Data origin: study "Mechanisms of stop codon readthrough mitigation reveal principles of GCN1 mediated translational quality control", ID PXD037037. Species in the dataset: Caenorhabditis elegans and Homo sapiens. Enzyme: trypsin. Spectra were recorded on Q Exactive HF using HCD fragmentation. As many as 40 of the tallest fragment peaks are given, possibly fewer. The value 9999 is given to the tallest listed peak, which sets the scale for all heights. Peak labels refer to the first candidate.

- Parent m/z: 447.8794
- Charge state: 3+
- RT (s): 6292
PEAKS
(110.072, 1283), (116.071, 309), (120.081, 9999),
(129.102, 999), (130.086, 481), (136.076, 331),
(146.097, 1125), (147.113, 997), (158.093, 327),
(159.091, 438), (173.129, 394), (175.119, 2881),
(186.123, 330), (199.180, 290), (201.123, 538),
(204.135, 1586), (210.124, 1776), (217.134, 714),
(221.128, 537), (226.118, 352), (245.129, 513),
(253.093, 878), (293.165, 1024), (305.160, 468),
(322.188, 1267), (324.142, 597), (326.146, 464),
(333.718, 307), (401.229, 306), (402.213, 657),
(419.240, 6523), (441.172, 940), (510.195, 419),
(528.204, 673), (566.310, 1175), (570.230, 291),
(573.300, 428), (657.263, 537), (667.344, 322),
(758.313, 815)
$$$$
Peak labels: 175.12 is y1, 322.19 is y2, 419.24 is y3, 210.12 is y3²⁺, 566.31 is y4, 326.15 is b3, 441.17 is b4, 528.20 is b5, 158.09 is y1-NH3, 305.16 is y2-NH3, 401.23 is y3-H2O, 402.21 is y3-NH3, 510.20 is b5-H2O, 657.26 is b6-H2O, 758.31 is b7-H2O, 217.13 is int. FP-CO, 245.13 is int. FP, 253.09 is int. HD, 110.07 is imm. H, 120.08 is imm. F
Candidate: STHDSFTFPFR 99%
Chemical formula: C62H84N16O18
Monoisotopic mass: 1340.6149 Da
Mass error: +1.1 ppm
Explained intensity: 74%
Bond coverage: 7 of 10
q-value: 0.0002
Source protein: Bromo domain-containing protein (CELE_F13C5.2, O76561)
Residues: 132-142
Species: Caenorhabditis elegans
Order not shown by the fragments: S1-H3, F6-T7